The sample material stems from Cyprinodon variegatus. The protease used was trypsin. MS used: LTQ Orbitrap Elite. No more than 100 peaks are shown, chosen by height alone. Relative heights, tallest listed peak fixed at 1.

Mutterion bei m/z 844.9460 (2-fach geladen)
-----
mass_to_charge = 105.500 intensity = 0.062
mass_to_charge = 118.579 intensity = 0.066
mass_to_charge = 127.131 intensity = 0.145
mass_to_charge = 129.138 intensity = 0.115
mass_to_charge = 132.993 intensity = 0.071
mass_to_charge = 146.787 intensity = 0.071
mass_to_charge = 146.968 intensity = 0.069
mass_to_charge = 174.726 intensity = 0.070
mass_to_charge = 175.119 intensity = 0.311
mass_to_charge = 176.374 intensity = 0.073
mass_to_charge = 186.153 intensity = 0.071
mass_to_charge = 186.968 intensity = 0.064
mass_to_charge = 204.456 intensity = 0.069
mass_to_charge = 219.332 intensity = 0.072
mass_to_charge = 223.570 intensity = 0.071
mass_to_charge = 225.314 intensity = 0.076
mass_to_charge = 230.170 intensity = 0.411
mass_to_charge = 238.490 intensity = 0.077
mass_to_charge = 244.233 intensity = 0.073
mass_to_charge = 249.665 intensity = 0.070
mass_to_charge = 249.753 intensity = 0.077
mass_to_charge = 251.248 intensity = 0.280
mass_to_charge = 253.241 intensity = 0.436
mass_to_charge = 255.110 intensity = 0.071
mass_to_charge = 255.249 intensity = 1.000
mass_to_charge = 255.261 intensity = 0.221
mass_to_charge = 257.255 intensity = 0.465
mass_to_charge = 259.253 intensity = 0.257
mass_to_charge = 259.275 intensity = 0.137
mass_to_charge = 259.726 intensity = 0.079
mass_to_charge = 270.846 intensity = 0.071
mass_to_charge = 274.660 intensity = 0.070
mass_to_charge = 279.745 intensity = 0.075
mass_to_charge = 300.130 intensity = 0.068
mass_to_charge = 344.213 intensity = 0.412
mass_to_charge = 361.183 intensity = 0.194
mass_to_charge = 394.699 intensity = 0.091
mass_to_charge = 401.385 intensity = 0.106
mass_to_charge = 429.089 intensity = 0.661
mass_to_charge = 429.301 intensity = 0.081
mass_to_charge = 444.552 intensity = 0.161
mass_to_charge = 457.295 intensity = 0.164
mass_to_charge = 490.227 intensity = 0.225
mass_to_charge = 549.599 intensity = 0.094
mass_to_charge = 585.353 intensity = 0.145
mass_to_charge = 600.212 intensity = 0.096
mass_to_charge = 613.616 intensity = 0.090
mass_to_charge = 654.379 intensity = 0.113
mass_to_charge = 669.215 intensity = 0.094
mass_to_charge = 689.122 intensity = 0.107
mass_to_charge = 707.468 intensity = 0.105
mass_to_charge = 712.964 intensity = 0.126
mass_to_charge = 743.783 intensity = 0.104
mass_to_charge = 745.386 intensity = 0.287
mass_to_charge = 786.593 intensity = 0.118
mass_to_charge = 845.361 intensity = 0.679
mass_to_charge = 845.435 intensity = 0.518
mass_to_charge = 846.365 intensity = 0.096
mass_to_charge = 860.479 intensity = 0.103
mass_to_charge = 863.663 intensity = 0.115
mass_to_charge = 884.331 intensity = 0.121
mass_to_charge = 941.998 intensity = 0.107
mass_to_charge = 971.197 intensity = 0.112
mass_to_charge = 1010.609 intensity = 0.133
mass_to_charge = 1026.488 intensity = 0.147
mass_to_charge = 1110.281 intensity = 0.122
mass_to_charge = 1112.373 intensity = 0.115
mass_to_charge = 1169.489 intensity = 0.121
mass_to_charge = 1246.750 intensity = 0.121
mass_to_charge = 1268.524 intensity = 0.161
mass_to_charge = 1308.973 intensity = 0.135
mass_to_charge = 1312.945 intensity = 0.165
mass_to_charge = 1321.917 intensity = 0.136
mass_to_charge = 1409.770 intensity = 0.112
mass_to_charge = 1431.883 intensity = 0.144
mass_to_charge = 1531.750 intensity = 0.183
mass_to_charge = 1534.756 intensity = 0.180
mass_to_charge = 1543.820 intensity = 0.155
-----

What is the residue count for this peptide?
The peptide is 12 residues long.

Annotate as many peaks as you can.
reporter (127.131) | reporter (129.138) | y1 (175.119) | intact tag (230.170) | b1 (344.213) | y3 (361.183) | a2 (429.301) | b2 (457.295) | y4 (490.227) | b3 (585.353) | b4 (745.386)

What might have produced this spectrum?
[TMT6plex]-NLQC[Carbamidomethyl]LIIDEADR (0.99)